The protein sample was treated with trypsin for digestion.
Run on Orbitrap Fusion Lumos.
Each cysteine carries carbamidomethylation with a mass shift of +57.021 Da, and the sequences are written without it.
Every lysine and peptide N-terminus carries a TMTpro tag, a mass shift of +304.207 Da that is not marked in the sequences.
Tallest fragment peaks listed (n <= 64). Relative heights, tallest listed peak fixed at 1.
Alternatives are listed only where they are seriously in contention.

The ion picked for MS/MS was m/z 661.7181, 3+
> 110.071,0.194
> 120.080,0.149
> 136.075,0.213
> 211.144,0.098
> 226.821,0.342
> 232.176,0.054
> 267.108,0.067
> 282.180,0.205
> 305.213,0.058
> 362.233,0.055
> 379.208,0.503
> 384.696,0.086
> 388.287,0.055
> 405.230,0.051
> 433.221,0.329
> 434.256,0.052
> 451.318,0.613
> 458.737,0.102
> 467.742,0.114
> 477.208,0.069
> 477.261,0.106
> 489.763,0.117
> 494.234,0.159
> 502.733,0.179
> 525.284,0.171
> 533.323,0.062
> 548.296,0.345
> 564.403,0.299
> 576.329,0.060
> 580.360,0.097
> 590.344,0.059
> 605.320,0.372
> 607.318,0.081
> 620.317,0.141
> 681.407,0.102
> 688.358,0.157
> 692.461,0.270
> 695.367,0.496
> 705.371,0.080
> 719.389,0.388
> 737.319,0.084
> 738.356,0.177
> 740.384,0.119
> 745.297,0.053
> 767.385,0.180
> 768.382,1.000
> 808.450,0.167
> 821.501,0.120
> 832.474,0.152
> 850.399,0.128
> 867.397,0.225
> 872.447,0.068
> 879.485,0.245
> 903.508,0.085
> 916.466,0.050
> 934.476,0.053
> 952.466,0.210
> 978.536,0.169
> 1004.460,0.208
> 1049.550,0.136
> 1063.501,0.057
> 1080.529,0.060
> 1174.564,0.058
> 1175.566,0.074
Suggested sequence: GDQYPIALEGALK (very high)
Molecular formula: C78[13C]14H149N17[15N]4O26 | Calculated mass: 1982.1334 Da | Explained intensity: 33% | Bonds covered: 9 of 12 | Observed mass: 1982.132 Da | Stretches of unproven order: P5-A7, G10-A11
Marked peaks: y1 at 451.318 | y2 at 564.403 | y4 at 692.461 | y5 at 821.501 | b1 at 362.233 | b2 at 477.261 | b3 at 605.320 | b4 at 768.382 | b7 at 1049.550 | y10-17^2+ at 681.407 | a4 at 740.384 | int(PIA) at 282.180 | Y immonium at 136.075 | whole tag at 305.213
Looks chimeric with: EVGELAQGGAFGSIMGR (3+), giving b2 at 533.323 | b3 at 590.344 | y6 at 620.317 | b4 at 719.389 | y7 at 767.385 | b5 at 832.474 | b6 at 903.508 | y10 at 952.466 | y11 at 1080.529